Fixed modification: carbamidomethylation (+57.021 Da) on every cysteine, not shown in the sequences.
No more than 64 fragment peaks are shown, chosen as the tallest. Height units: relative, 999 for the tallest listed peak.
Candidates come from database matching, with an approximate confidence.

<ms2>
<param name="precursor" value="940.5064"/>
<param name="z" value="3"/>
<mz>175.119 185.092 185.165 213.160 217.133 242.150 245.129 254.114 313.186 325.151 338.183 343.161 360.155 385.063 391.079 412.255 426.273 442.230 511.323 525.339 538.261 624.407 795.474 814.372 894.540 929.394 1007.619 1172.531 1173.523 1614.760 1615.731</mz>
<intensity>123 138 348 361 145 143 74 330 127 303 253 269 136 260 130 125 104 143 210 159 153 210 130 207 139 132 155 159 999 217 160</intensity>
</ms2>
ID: IVVAGALLQAAVVPSSAVPFDFQ(+0.98)AEYR
Match confidence: 90%
Close rivals: -
Modified residues: deamidation on Q23
Elemental formula: C131H203N31O38
Precursor mass error: +2.4 ppm
Backbone bonds with an ion: 10 of 26
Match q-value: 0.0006
Organism: Rattus norvegicus
Ion assignments:
1173.523 y(9)
213.160 b(2)
185.165 a(2)
325.151 y(5)-H2O²⁺
343.161 PSSA internal
338.183 y(2)
511.323 b(6)
624.407 b(7)
814.372 y(6)
1007.619 b(11)
538.261 y(4)
217.133 PF-CO internal
242.150 LQ internal
442.230 PSSAV internal
185.092 PS internal
360.155 PFD internal
929.394 y(7)
313.186 LQA internal
175.119 y(1)
426.273 ALLQ internal
245.129 PF internal

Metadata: The specimen is from Rattus norvegicus. Sample details: method: nanoLC-MS/MS, data-dependent acquisition, label-free. The digestion used trypsin.